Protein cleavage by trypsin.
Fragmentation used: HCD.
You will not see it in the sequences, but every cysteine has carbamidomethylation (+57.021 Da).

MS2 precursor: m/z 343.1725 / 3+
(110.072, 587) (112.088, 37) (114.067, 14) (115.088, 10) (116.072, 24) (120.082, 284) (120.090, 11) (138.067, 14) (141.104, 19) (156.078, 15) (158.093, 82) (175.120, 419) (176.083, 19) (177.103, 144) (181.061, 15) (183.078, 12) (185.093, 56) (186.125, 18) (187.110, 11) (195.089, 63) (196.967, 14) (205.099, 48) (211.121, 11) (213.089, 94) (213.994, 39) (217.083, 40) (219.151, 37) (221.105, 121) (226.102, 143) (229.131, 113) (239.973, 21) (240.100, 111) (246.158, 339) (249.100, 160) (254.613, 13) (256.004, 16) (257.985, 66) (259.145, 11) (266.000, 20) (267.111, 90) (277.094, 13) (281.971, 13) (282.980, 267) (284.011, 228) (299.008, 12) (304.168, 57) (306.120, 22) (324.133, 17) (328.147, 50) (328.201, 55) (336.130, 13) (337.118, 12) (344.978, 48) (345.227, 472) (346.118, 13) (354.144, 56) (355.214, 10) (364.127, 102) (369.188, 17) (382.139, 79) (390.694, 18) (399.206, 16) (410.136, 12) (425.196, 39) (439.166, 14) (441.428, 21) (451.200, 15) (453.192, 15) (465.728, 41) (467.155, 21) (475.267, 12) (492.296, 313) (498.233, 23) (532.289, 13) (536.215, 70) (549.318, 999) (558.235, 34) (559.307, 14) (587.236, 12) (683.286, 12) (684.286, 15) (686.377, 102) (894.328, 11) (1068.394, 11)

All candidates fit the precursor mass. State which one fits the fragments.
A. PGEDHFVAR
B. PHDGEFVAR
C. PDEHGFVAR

C fits best.

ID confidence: 99%
Explained peaks: {"y1": 175.12, "y2": 246.16, "y3": 345.23, "y4": 492.30, "y5": 549.32, "y6": 686.38, "y8 2+": 465.73, "b2": 213.09, "b4 2+": 240.10, "b5": 536.22, "b6": 683.29, "y1-NH3": 158.09, "y2-NH3": 229.13, "y3-NH3": 328.20, "y4-NH3": 475.27, "y5-NH3": 532.29, "y7-H2O 2+": 399.21, "a2": 185.09, "int GF-CO": 177.10, "int HG": 195.09, "int GF": 205.10, "int EH-H2O": 249.10, "int EH": 267.11, "int GFV": 304.17, "int EHG-H2O": 306.12, "int EHG": 324.13, "int DEH-H2O": 364.13, "int DEH": 382.14, "H immonium": 110.07, "R-NH3 immonium": 112.09, "F immonium": 120.08}